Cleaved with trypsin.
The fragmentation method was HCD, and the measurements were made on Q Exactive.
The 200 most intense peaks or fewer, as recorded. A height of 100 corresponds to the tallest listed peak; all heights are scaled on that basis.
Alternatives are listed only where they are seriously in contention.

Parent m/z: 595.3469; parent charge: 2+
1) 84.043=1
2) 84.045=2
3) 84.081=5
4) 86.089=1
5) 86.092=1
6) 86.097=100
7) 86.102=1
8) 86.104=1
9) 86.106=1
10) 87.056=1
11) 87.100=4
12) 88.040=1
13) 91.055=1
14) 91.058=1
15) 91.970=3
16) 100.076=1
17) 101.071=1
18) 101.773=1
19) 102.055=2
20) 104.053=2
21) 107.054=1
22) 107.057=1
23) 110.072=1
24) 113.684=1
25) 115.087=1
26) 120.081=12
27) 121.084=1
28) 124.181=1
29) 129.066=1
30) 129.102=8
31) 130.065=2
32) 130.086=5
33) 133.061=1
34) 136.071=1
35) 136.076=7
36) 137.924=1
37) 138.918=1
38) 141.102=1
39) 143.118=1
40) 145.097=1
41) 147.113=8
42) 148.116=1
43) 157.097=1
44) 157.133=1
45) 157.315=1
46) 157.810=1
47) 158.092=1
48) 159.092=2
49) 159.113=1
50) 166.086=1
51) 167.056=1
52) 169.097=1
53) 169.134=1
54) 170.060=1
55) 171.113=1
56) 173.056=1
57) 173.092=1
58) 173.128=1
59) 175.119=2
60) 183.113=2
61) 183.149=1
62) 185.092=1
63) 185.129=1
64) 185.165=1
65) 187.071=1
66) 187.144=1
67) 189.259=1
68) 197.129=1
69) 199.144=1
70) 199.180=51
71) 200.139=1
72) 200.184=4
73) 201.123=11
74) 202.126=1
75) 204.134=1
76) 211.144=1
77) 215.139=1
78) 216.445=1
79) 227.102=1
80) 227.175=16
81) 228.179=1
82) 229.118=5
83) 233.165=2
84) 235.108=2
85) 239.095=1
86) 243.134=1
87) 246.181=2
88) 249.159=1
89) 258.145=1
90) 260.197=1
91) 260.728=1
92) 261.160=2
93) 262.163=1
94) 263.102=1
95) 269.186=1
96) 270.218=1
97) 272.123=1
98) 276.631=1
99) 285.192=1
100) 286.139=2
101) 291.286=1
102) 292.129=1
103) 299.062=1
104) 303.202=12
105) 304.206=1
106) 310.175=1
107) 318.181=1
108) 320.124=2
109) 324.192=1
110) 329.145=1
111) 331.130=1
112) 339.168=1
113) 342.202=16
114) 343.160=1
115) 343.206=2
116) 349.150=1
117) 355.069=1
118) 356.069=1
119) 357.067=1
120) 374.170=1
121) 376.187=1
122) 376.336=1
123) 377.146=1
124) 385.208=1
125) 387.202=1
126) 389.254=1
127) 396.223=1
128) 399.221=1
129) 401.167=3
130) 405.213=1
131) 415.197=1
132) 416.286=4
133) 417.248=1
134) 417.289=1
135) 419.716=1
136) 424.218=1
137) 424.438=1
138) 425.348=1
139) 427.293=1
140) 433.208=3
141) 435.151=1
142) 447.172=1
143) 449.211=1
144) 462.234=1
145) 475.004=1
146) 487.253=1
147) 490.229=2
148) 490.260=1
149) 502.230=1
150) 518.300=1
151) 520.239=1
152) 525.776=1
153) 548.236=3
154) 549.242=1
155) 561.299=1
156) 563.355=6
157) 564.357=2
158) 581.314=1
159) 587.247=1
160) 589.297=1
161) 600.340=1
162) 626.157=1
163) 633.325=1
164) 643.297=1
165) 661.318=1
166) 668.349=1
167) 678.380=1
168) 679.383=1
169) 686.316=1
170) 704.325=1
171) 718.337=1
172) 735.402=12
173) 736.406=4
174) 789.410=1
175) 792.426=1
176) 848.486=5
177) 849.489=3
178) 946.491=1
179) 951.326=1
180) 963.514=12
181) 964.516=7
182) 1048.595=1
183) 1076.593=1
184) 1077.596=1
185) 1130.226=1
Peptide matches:
1. LLDIGDFIGVK 99%
Elemental formula: C56H92N12O16 | Calculated monoisotopic mass: 1188.6754 Da | Intensity explained: 80% | Cleavages seen: 10 of 10 | Order taken from the database: none
Explained peaks: 84.081 (imm K-NH3), 86.097 (imm L/I), 88.040 (imm D), 120.081 (imm F), 121.084 (imm F isotope), 129.102 (y1-H2O), 130.086 (y1-NH3), 143.118 (IG-CO internal), 147.113 (y1), 148.116 (y1 isotope), 157.097 (GV internal), 171.113 (IG internal), 173.056 (GD internal), 199.180 (a2), 200.184 (a2 isotope), 201.123 (LD-CO internal), 202.126 (LD-CO internal isotope), 227.175 (b2), 228.179 (b2 isotope), 229.118 (LD internal), 233.165 (FI-CO internal), 235.108 (DF-CO internal), 246.181 (y2), 261.160 (FI internal), 262.163 (FI internal isotope), 263.102 (DF internal), 285.192 (y3-H2O), 286.139 (DIG internal), 303.202 (y3), 304.206 (y3 isotope), 318.181 (FIG internal), 320.124 (GDF internal), 324.192 (b3-H2O), 342.202 (b3), 343.206 (b3 isotope), 376.187 (DFI internal), 399.221 (LDIG internal), 401.167 (DIGD internal), 416.286 (y4), 417.248 (FIGV internal), 417.289 (y4 isotope), 433.208 (IGDF internal), 563.355 (y5), 564.357 (y5 isotope), 678.380 (y6), 679.383 (y6 isotope), 735.402 (y7), 736.406 (y7 isotope), 848.486 (y8), 849.489 (y8 isotope), 946.491 (y9-NH3), 963.514 (y9), 964.516 (y9 isotope), 1076.593 (y10), 1077.596 (y10 isotope)